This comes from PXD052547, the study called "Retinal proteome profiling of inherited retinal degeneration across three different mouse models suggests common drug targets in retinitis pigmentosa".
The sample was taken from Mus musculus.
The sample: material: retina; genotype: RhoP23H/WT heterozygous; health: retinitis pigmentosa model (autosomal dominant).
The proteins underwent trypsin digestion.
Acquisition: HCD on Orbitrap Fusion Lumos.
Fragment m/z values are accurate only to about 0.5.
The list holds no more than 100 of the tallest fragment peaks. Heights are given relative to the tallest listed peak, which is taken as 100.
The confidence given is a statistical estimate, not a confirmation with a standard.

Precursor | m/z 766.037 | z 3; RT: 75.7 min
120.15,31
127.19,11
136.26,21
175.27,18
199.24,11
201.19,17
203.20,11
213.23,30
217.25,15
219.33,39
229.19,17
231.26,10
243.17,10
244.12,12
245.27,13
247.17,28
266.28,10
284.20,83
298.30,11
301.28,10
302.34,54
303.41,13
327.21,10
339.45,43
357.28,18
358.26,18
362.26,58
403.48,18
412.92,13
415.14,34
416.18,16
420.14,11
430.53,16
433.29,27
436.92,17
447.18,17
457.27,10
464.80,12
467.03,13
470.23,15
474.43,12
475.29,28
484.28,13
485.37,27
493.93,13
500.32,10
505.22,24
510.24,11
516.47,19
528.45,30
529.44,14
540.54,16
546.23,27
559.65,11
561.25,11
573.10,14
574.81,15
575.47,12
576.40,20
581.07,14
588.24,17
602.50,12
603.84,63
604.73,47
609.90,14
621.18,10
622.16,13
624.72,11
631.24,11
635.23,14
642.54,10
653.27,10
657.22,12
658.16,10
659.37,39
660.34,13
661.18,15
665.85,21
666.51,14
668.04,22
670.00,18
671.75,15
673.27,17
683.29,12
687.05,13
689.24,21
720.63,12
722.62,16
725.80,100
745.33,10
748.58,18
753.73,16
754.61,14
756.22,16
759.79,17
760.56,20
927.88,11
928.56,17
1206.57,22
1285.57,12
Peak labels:
m/z 175.27: y(1)+
m/z 203.20: a(2)+
m/z 213.23: b(2)-H2O+
m/z 231.26: b(2)+
m/z 284.20: b(3)-H2O+
m/z 302.34: b(3)+
m/z 433.29: b(4)+
m/z 474.43: y(3)+
m/z 546.23: b(5)+ or y(13)+++
m/z 588.24: y(4)+
m/z 603.84: y(10)++
m/z 668.04: y(11)++
m/z 725.80: y(12)++
First choice: ETAMINWDQPAEAIHNWIR with an M+1 precursor - 0.70; alternatively ETAMINWDQ[+0.9840]PAEAIHNWIR - 0.10; alternatively ETAMIN[+0.9840]WDQPAEAIHNWIR - 0.05
Protein match: Cytosolic 10-formyltetrahydrofolate dehydrogenase (Aldh1l1, Q8R0Y6)
Protein positions: 207-225